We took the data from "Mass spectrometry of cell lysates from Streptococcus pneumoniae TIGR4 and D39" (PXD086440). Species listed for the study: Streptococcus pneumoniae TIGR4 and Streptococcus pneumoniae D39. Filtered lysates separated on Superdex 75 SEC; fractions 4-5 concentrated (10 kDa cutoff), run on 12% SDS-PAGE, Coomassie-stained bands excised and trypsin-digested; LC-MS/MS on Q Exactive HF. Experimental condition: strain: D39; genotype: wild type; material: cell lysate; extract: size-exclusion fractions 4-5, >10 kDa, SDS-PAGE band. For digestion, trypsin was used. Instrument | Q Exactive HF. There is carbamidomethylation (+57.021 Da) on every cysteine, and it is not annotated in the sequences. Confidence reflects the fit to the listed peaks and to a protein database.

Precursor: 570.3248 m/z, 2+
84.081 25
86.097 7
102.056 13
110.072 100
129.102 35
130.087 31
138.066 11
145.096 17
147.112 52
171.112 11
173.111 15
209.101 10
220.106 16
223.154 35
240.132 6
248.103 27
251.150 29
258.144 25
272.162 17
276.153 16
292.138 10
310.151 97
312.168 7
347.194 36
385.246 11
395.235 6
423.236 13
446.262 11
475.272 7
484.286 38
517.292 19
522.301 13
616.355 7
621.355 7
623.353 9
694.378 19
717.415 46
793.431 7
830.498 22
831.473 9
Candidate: TAHITVAVAEK, probability 99%
Calculated monoisotopic mass: 1138.6346 Da; Precursor mass error: +0.4 ppm; Explained intensity: 86%; Bond coverage: 9 of 10; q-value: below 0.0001; Residues the ladder does not order: T1-A2
Peaks accounted for:
84.081,imm. K-NH3
86.097,imm. L/I
102.056,imm. E
110.072,imm. H
129.102,y(1)-H2O
130.087,y(1)-NH3
145.096,a(2)
147.112,y(1)
171.112,int. VA
209.101,int. AH
223.154,int. HI-CO
251.150,int. HI
258.144,y(2)-H2O
272.162,int. TVA
276.153,y(2)
292.138,b(3)-H2O
310.151,b(3)
347.194,y(3)
385.246,int. ITVA
423.236,b(4)
446.262,y(4)
475.272,y(9)-H2O(2+)
484.286,y(9)(2+)
517.292,y(5)
616.355,y(6)
623.353,b(6)
694.378,b(7)
717.415,y(7)
830.498,y(8)